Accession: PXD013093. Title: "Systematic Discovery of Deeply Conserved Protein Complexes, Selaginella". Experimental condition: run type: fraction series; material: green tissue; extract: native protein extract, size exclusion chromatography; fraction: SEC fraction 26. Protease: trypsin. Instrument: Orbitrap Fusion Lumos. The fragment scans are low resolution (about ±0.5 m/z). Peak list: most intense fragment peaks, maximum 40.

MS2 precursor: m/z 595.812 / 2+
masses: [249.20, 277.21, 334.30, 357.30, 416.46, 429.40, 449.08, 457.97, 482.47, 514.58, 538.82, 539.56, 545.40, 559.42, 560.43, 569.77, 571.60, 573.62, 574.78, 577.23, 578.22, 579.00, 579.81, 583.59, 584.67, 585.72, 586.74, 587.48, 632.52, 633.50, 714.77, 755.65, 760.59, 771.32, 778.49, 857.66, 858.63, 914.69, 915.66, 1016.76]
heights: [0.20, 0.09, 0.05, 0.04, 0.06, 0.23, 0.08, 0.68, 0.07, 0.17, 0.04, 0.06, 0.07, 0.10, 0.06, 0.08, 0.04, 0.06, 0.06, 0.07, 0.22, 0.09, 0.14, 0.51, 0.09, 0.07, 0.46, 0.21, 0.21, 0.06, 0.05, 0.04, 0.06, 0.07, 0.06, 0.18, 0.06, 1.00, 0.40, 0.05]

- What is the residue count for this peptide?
  A total of 10 residues.

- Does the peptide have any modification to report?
  No.

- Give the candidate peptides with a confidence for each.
  YLGPQSELQR
Assignment confidence: 0.99
Other candidates: none

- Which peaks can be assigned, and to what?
  914.69 y8 | 457.97 y8++ | 586.74 p-H2O++ | 915.66 y8 M+1 | 429.40 y7++ | 632.52 y5 | 249.20 a2 | 857.66 y7 | 514.58 y9++ | 559.42 b5 | 277.21 b2 | 545.40 y4 | 416.46 y3 | 760.59 y6 | 633.50 y5 M+1 | 858.63 y7 M+1 | 1016.76 b9 | 334.30 b3

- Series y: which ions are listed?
  y3, y4, y5, y6, y7, y8 and y9.